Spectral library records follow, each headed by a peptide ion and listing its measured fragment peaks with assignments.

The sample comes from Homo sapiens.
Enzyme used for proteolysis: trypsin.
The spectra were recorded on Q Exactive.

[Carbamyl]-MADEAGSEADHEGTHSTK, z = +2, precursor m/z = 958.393
> mz[175.054] = 3 = b_1
> mz[228.135] = 2
> mz[245.078] = 2 = internal DE
> mz[316.116] = 6 = internal ADE
> mz[318.113] = 3
> mz[327.204] = 5
> mz[335.193] = 4 = y_3
> mz[361.119] = 5 = b_3
> mz[398.279] = 2
> mz[413.218] = 3
> mz[426.272] = 4
> mz[447.156] = 2
> mz[472.254] = 3 = y_4
> mz[473.135] = 1
> mz[490.161] = 8 = b_4
> mz[561.202] = 1 = b_5
> mz[599.379] = 10
> mz[611.353] = 9
> mz[618.222] = 1 = b_6
> mz[630.323] = 11 = y_6
> mz[649.780] = 2 = y_12^2+
> mz[669.290] = 1 = y_13-18^2+
> mz[678.296] = 10 = y_13^2+
> mz[704.807] = 2 = y_14-18^2+
> mz[713.815] = 4 = y_14^2+
> mz[714.318] = 7
> mz[727.476] = 2
> mz[741.354] = 2 = y_7-18
> mz[759.363] = 12 = y_7
> mz[760.830] = 2
> mz[769.330] = 5 = y_15-18^2+
> mz[778.337] = 5 = y_15^2+
> mz[818.334] = 1
> mz[835.342] = 4
> mz[836.360] = 5
> mz[862.865] = 2
> mz[871.365] = 6 = y_17^2+
> mz[871.867] = 12
> mz[896.424] = 36 = y_8
> mz[919.388] = 1
> mz[928.382] = 8
> mz[936.893] = 11
> mz[937.393] = 26
> mz[940.864] = 4
> mz[949.882] = 16 = precursor-17^2+
> mz[993.428] = 3
> mz[1011.449] = 15 = y_9
> mz[1064.472] = 3 = y_10-18
> mz[1082.486] = 25 = y_10
> mz[1159.532] = 3
> mz[1175.566] = 2
> mz[1193.523] = 5 = y_11-18
> mz[1211.530] = 14 = y_11
> mz[1280.532] = 3
> mz[1287.612] = 8
> mz[1298.558] = 26 = y_12
> mz[1305.626] = 100
> mz[1337.578] = 17 = y_13-18
> mz[1355.584] = 100 = y_13
> mz[1408.593] = 6
> mz[1426.620] = 62 = y_14
> mz[1538.599] = 6
> mz[1555.658] = 10 = y_15
> mz[1670.692] = 5 = y_16
Estimated probability: 90%

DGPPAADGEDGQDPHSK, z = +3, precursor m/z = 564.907
> mz[224.103] = 6
> mz[234.145] = 6 = y_2
> mz[235.119] = 7
> mz[270.109] = 4 = b_3
> mz[283.104] = 6
> mz[307.993] = 11
> mz[309.989] = 8
> mz[355.162] = 8 = internal PAAD
> mz[371.204] = 8 = y_3
> mz[379.684] = 7
> mz[386.210] = 12
> mz[444.234] = 6
> mz[450.247] = 13 = y_4-18
> mz[452.215] = 7 = internal PPAAD
> mz[468.258] = 77 = y_4
> mz[507.559] = 6 = y_15^3+
> mz[509.236] = 8 = b_6
> mz[535.231] = 5 = y_10^2+
> mz[541.227] = 6 = internal PAADGE
> mz[543.270] = 6
> mz[583.286] = 14 = y_5
> mz[603.322] = 12
> mz[628.261] = 5 = y_12^2+
> mz[638.278] = 22
> mz[644.322] = 18
> mz[656.253] = 8
> mz[663.779] = 8 = y_13^2+
> mz[665.259] = 20
> mz[673.338] = 13
> mz[674.368] = 7
> mz[699.821] = 14
> mz[703.302] = 7 = y_14-18^2+
> mz[711.337] = 8 = y_6
> mz[712.309] = 46 = y_14^2+
> mz[719.358] = 10
> mz[729.350] = 12
> mz[753.302] = 21
> mz[758.363] = 100
> mz[760.835] = 9 = y_15^2+
> mz[764.326] = 10
> mz[768.365] = 38 = y_7
> mz[771.412] = 80
> mz[790.407] = 5
> mz[800.395] = 19
> mz[827.375] = 6
> mz[829.413] = 4
> mz[858.451] = 19
> mz[861.381] = 14
> mz[866.426] = 44
> mz[871.425] = 13
> mz[883.392] = 51 = y_8
> mz[886.428] = 23
> mz[918.404] = 9
> mz[938.357] = 5
> mz[942.466] = 9
> mz[956.361] = 60
> mz[959.495] = 23
> mz[1030.527] = 5
> mz[1053.412] = 32
> mz[1069.456] = 50 = y_10
> mz[1184.486] = 37 = y_11
> mz[1237.519] = 7 = y_12-18
> mz[1255.518] = 52 = y_12
> mz[1326.563] = 28 = y_13
Estimated probability: 99%

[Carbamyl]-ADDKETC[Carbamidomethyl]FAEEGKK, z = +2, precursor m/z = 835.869
> mz[129.102] = 5 = y_1-18
> mz[186.124] = 2 = internal GK
> mz[226.119] = 2
> mz[244.130] = 2 = internal DK
> mz[332.230] = 5 = y_3
> mz[443.263] = 2 = y_4-18
> mz[461.273] = 8 = y_4
> mz[468.246] = 2
> mz[509.203] = 5
> mz[511.201] = 2
> mz[541.227] = 4
> mz[559.237] = 6
> mz[567.205] = 3
> mz[572.312] = 2
> mz[584.225] = 5
> mz[585.214] = 2 = b_5-17
> mz[590.316] = 7 = y_5
> mz[602.242] = 5 = b_5
> mz[608.273] = 4
> mz[609.267] = 2
> mz[655.322] = 2
> mz[660.285] = 3
> mz[661.354] = 11 = y_6
> mz[663.823] = 19 = y_11^2+
> mz[703.308] = 2
> mz[712.329] = 6 = y_12-18^2+
> mz[721.337] = 24 = y_12^2+
> mz[738.294] = 2
> mz[741.358] = 4
> mz[750.331] = 2
> mz[769.854] = 4
> mz[771.831] = 2
> mz[778.851] = 13 = y_13^2+
> mz[792.382] = 2
> mz[804.401] = 3
> mz[805.366] = 14
> mz[808.422] = 16 = y_7
> mz[814.368] = 52
> mz[817.450] = 4
> mz[818.366] = 8
> mz[826.860] = 26 = precursor-18^2+
> mz[862.441] = 2
> mz[866.373] = 2
> mz[919.450] = 3
> mz[923.410] = 2
> mz[941.417] = 3
> mz[951.451] = 3
> mz[968.456] = 35 = y_8
> mz[1006.484] = 5
> mz[1007.468] = 2
> mz[1020.425] = 2
> mz[1038.439] = 3
> mz[1051.478] = 9
> mz[1069.501] = 97 = y_9
> mz[1121.514] = 3
> mz[1162.551] = 3
> mz[1167.461] = 6
> mz[1179.526] = 29
> mz[1198.545] = 100 = y_10
> mz[1289.588] = 5
> mz[1296.552] = 6
> mz[1326.639] = 15 = y_11
> mz[1353.563] = 3
> mz[1441.699] = 8
Estimated probability: 90%

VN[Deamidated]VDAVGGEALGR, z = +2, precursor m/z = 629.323
> mz[187.107] = 2 = a_2
> mz[215.102] = 6 = b_2
> mz[286.139] = 5 = internal VDA
> mz[314.171] = 1 = b_3
> mz[315.130] = 1 = internal GGEA
> mz[330.129] = 4 = internal N[Deamidated]VD
> mz[340.186] = 1
> mz[385.208] = 1 = internal VDAV
> mz[401.166] = 10 = internal N[Deamidated]VDA
> mz[416.261] = 6 = y_4
> mz[429.199] = 3 = b_4
> mz[454.229] = 1
> mz[455.213] = 2
> mz[472.234] = 2
> mz[500.235] = 6 = b_5
> mz[530.330] = 5
> mz[545.302] = 2 = y_5
> mz[602.325] = 12 = y_6
> mz[641.335] = 2 = y_7-18
> mz[642.320] = 3 = y_7-17
> mz[659.346] = 100 = y_7
> mz[662.375] = 2
> mz[758.414] = 52 = y_8
> mz[829.452] = 46 = y_9
> mz[926.461] = 3 = y_10-18
> mz[944.479] = 72 = y_10
> mz[1043.547] = 24 = y_11
> mz[1158.573] = 18 = y_12
Estimated probability: 99%